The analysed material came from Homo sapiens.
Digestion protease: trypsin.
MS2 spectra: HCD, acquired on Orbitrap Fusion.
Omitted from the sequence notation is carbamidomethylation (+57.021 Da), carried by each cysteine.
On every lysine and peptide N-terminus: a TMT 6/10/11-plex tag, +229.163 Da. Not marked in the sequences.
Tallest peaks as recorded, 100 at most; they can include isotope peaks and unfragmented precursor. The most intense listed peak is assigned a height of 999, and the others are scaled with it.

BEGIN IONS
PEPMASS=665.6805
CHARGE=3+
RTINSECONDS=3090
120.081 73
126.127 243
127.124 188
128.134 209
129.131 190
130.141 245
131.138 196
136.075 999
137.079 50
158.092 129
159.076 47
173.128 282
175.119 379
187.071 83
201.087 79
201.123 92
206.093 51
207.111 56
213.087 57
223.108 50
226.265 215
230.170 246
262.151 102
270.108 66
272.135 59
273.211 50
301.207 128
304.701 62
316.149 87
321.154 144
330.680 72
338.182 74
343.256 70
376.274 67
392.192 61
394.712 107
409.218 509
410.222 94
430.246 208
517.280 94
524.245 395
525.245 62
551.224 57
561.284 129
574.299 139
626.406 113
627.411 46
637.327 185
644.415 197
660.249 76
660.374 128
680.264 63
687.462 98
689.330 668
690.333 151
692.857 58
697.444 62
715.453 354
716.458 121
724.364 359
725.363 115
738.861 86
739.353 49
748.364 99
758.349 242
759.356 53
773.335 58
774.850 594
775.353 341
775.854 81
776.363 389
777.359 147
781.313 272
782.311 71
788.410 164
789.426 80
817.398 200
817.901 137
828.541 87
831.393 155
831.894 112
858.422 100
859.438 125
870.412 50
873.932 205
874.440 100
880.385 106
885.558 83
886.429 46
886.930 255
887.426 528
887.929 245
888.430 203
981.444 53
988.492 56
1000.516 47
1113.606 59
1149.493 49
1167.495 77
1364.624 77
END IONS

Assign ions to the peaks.
175.119 is y1 +R | 262.151 is y2 +S | 551.224 is y4 +CE | 680.264 is y5 +E | 781.313 is y6 +T | 880.385 is y7 +V | 1167.495 is y10 +GET | 343.256 is b1 +L | 644.415 is b4 +LTS | 715.453 is b5 +A | 828.541 is b6 +I | 885.558 is b7 +G | 158.092 is y1-NH3 | 1149.493 is y10-H2O | 626.406 is b4-H2O | 697.444 is b5-H2O | 687.462 is a5 | 230.170 is whole tag | 126.127 is reporter ion | 127.124 is reporter ion | 128.134 is reporter ion | 129.131 is reporter ion | 130.141 is reporter ion | 131.138 is reporter ion | 627.411 is b4-H2O+i | 716.458 is b5+i | 782.311 is y6+i

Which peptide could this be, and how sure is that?
1. LLTSAIGETVTECESR: near certain, 99%

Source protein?
Nesprin-1 (SYNE1, Q8NF91), residues 4867 to 4882.

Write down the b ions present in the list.
b1, b4, b5, b6 and b7.

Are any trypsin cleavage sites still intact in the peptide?
No, none.